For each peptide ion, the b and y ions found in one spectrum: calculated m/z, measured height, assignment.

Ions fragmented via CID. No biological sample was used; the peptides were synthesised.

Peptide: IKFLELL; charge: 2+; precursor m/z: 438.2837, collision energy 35
132.1019	2000 "y1"
242.1863	5000 "b2"
245.1860	3401 "y2"
316.1943	200 "b5^2+"
372.7364	3201 "b6^2+"
374.2286	4299 "y3"
381.7416	800 "y6^2+"
389.2547	700 "b3"
487.3126	400 "y4"
502.3388	5400 "b4"
631.3813	4199 "b5"
634.3810	8398 "y5"
744.4655	10000 "b6"
762.4760	1899 "y6"

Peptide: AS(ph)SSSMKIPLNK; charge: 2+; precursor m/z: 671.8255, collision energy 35
261.1557	600 "y2"
374.2398	400 "y3"
436.6828	100 "b8^2+"
465.7757	200 "y8^2+"
471.2926	10000 "y4"
500.1388	300 "b5"
509.2917	400 "y9^2+"
552.8077	5200 "y10^2+"
584.3766	2100 "y5"
598.7727	300 "b11^2+"
631.1793	200 "b6"
636.3069	600 "y11^2+"
712.4716	1000 "y6"
759.2743	700 "b7"
843.5121	200 "y7"
872.3583	3401 "b8"
930.5441	300 "y8"
1017.5761	300 "y9"
1082.4951	400 "b10"
1196.5381	500 "b11"

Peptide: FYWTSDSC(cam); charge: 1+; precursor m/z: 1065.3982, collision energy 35
311.1390	100 "b2"
381.1075	400 "y3"
468.1395	700 "y4"
497.2183	1300 "b3"
569.1872	5200 "y5"
598.2660	3899 "b4"
685.2980	2400 "b5"
755.2665	10000 "y6"
800.3250	6899 "b6"
887.3570	9399 "b7"
918.3298	300 "y7"